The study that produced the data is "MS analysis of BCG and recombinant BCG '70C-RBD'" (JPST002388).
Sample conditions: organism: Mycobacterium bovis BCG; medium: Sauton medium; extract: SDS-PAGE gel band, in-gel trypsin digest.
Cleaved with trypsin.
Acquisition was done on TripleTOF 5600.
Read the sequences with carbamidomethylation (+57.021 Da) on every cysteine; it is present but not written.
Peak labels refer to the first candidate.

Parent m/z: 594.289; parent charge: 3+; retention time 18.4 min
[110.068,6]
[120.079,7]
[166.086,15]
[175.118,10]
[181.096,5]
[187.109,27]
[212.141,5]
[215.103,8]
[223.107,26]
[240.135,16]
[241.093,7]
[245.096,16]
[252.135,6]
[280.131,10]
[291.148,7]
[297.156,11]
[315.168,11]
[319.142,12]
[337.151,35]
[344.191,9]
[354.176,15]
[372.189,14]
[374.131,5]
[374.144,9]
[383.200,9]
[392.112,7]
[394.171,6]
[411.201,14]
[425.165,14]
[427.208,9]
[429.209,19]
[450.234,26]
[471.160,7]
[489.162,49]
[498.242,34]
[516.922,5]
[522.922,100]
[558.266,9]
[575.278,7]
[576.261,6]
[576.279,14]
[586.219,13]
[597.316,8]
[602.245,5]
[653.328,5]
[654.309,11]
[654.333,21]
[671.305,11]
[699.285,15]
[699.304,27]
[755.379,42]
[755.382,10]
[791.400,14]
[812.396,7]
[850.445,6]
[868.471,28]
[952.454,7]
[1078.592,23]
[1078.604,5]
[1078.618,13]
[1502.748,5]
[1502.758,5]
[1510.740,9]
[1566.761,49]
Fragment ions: 175.12 -> y1+, 187.11 -> a2+, 215.10 -> b2+, 392.11 -> internal M[+15.9949]ED, 427.21 -> y3+, 489.16 -> internal PM[+15.9949]ED, 498.24 -> y4+, 522.92 -> y14+++, 586.22 -> internal PM[+15.9949]EDP, 597.32 -> y5+, 653.33 -> y12-NH3++, 654.33 -> y6+, 699.30 -> internal PM[+15.9949]EDPI, 755.38 -> y7+, 850.45 -> y8-H2O+, 868.47 -> y8+, 1078.60 -> y10+, 1502.76 -> y14-CH4SO+, 1566.76 -> y14+
Leading candidate: DVPM[+15.9949]EDPILTGVAHDR
Chance of being right: 99%
Other contenders: nothing close
Mods: oxidation on M4
Chemical formula: C75H121N21O27S
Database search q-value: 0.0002
Stretches of unproven order: D1-V2, P3-D6, P7-I8, H14-D15